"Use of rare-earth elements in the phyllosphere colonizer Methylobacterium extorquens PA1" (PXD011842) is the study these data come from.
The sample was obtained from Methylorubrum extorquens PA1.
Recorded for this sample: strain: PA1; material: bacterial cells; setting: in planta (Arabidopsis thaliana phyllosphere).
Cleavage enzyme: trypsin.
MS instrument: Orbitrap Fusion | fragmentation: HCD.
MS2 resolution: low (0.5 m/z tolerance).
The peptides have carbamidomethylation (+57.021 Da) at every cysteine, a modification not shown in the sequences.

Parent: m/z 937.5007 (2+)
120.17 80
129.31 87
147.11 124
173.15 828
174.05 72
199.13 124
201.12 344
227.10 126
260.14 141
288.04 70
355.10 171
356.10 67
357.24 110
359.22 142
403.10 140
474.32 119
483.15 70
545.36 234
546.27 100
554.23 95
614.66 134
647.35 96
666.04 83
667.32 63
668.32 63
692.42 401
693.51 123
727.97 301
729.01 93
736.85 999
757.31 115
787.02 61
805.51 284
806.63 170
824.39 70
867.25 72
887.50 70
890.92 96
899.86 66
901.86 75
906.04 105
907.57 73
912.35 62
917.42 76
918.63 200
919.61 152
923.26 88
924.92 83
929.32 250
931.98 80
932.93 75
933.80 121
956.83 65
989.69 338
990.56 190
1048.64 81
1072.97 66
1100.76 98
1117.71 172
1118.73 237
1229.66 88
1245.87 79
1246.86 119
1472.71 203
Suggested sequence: TVSDPEQQALLFGQ(deam)VLK
Posterior probability: 0.98
Could also be: none in contention
Mods: deamidation on Q14 | Elemental formula: C84H136N20O28 | Bonds covered: 12 of 16 | Protein: Acyl-CoA dehydrogenase (TK0001_1882, A0A2N9AM92) | Location: 124-140 | Protein's organism: Methylorubrum extorquens
Fragment ions:
y13^2 736.85
a2 173.15
y6 692.42
b2 201.12
y9 989.69
y7 805.51
y5 545.36
y8 918.63
y9 iso1 990.56
y10 1117.71
y7 iso1 806.63
y3 359.22
a3 or y2 260.14
b4 403.10
y1 147.11
y6 iso1 693.51
b7 757.31
y5 iso1 546.27
y10-NH3 1100.76
F immonium 120.17
y11 1245.87
b3 288.04
b5-NH3 483.15